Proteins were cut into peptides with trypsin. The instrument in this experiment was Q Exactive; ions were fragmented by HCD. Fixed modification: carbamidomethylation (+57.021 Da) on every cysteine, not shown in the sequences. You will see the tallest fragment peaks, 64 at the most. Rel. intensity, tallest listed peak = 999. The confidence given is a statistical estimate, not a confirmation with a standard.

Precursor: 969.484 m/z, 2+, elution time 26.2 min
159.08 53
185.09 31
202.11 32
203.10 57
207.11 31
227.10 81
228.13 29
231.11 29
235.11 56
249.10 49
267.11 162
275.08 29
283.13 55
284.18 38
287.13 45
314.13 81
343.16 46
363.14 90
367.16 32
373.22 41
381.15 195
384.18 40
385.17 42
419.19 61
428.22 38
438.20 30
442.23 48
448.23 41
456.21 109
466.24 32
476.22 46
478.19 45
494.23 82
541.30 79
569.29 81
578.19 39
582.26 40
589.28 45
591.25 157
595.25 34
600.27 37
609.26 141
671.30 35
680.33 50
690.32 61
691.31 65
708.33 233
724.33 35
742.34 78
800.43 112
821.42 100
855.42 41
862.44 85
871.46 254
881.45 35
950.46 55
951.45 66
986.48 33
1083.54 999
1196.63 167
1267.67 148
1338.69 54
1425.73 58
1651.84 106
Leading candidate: SAQPESAALPDAPASTAPTR
Est. probability: 99%
Modifications: none
Molecular formula: C81H132N24O31
Calculated mass: 1936.9490 Da
Intensity explained: 52%
Bonds covered: 11 of 19
Order not shown by the fragments: S1-A2, P4-E5, P13-A17, P18-R20
Peak identities: y11 at 1083.54 | y9 at 871.46 | y12 at 1196.63 | y13 at 1267.67 | y8 at 800.43 | int(PESAA) at 456.21 | y17 at 1651.84 | int(PESAAL) at 569.29 | int(PES) at 314.13 | int(PE) at 227.10 | b8 at 742.34 | y15 at 1425.73 | y14 at 1338.69 | b2 at 159.08 | b3 at 287.13 | int(PESA) at 385.17 | y3 at 373.22 | b9 at 855.42 | int(PASTA) at 428.22 | b6 at 600.27 | b8-H2O at 724.33 | y18-H2O 2+ at 881.45 | b7 at 671.30 | y10 at 986.48 | b4-NH3 at 367.16